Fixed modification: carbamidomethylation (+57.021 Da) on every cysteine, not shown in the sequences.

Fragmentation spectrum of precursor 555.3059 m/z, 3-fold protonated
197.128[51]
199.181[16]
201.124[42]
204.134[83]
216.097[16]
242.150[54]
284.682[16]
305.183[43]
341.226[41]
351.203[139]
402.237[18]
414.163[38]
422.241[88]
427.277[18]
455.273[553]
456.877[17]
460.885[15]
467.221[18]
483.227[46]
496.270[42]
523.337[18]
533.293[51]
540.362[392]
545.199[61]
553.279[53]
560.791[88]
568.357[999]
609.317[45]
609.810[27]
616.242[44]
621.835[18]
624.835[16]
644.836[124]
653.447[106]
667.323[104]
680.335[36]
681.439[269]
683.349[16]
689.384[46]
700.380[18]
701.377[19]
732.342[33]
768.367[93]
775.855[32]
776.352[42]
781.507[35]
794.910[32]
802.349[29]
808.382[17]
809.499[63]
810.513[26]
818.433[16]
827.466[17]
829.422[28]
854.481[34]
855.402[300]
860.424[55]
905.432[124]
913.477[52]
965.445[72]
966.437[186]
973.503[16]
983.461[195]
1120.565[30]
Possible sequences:
1. RALNILQSTNMAFGK (prob. 99%)
Modified residues: none
Formula: C72H122N22O21S
Calculated monoisotopic mass: 1662.8876 Da
Intensity explained: 73%
Cleavages seen: 11 of 14
Taxon: Homo sapiens
Order not shown by the fragments: R1-L3, G14-K15
Fragment ions: {"568.36": "b5", "455.27": "b4", "540.36": "a5", "855.40": "y8", "681.44": "b6", "983.46": "y9", "966.44": "y9-NH3", "351.20": "y3", "653.45": "a6", "667.32": "y6", "768.37": "y7", "422.24": "y4", "204.13": "y2", "965.45": "y9-H2O", "809.50": "b7", "242.15": "internal LQ", "553.28": "y5", "483.23": "y9-H2O^2", "341.23": "b3", "781.51": "a7", "621.84": "b11^2", "427.28": "a4", "284.68": "b5^2", "216.10": "internal QS"}

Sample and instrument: The sample material stems from Homo sapiens. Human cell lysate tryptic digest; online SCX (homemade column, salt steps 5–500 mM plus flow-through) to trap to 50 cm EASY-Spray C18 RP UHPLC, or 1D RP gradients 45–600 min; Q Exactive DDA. Proteins were digested with trypsin. Fragmentation technique: HCD.